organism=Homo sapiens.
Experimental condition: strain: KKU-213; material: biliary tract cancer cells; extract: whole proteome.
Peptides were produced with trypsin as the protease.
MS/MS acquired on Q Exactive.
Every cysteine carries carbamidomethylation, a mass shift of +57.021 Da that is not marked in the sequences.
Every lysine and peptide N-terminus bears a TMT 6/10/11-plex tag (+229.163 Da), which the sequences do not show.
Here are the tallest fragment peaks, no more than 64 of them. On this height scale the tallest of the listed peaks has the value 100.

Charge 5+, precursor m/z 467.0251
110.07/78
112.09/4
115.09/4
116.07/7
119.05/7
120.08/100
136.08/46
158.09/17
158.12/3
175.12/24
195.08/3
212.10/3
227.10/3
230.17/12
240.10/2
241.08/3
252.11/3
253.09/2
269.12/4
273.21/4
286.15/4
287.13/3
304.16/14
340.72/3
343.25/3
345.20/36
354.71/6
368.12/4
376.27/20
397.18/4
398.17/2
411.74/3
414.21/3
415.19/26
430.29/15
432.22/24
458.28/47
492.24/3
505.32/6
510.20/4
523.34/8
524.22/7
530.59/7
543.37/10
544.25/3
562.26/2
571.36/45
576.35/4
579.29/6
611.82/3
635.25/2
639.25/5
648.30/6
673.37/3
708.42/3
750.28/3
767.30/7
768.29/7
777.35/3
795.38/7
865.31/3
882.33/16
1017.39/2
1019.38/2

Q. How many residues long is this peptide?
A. Number of residues: 16.

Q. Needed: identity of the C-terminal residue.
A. R, that is, arginine.

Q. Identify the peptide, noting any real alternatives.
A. DLLHNEDRHDDYFQER
How sure: 99%

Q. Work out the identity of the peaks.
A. 175.12 y1, 304.16 y2, 432.22 y3, 579.29 y4, 345.20 b1, 458.28 b2, 571.36 b3, 708.42 b4, 354.71 b4²⁺, 411.74 b5²⁺, 611.82 b8²⁺, 492.24 b10³⁺, 795.38 b11²⁺, 530.59 b11³⁺, 158.09 y1-NH3, 286.15 y2-H2O, 287.13 y2-NH3, 414.21 y3-H2O, 415.19 y3-NH3, 562.26 y4-NH3, 430.29 a2, 543.37 a3, 252.11 internal HN, 253.09 internal HD, 368.12 internal HDD, 524.22 internal DRHD, 110.07 H immonium, 112.09 R-NH3 immonium, 120.08 F immonium, 136.08 Y immonium, 230.17 whole tag

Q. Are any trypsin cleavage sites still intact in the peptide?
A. 1: after R8.